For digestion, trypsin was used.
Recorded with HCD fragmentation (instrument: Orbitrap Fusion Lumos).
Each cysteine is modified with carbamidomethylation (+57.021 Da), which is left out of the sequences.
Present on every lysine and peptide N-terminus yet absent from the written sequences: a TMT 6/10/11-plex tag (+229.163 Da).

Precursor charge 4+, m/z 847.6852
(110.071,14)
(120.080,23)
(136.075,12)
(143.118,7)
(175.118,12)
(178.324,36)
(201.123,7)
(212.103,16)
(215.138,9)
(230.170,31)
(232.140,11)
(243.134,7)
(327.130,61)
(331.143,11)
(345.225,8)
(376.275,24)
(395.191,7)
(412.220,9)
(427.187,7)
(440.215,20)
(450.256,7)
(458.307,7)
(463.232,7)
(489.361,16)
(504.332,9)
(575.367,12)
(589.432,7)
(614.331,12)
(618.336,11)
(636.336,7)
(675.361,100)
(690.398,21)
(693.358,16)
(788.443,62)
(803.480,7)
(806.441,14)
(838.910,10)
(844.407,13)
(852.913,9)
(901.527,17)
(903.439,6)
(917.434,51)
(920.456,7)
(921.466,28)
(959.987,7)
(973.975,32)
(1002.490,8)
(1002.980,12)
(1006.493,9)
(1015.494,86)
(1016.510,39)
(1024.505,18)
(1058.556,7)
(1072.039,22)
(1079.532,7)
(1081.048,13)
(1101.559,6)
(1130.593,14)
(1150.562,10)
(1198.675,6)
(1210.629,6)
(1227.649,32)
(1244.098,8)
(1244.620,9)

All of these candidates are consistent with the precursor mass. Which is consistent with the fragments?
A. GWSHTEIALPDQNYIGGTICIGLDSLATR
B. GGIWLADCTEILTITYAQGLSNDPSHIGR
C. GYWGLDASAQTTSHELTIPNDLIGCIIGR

Result: C, GYWGLDASAQTTSHELTIPNDLIGCIIGR.

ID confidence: firm, 99%
Matched peaks: 110.07 immonium H; 136.08 immonium Y; 175.12 y1; 212.10 int. PN; 215.14 int. LT; 230.17 cleaved tag; 232.14 y2; 243.13 int. EL; 327.13 int. PND; 331.14 int. IGC; 345.23 y3; 440.22 int. IPND; 450.26 b2; 458.31 y4; 614.33 y11^2+; 618.34 y5; 636.34 b3; 675.36 y6; 693.36 b4; 788.44 y7; 806.44 b5; 844.41 b14-17^2+; 852.91 b14^2+; 901.53 y8; 903.44 b6-18; 917.43 b15^2+; 921.47 b6; 973.98 b16^2+; 1015.49 b17-18^2+; 1024.51 b17^2+; 1072.04 b18-18^2+; 1079.53 b8; 1081.05 b18^2+; 1130.59 y10; 1150.56 b9; 1210.63 y11-17; 1227.65 y11; 1244.10 b21^2+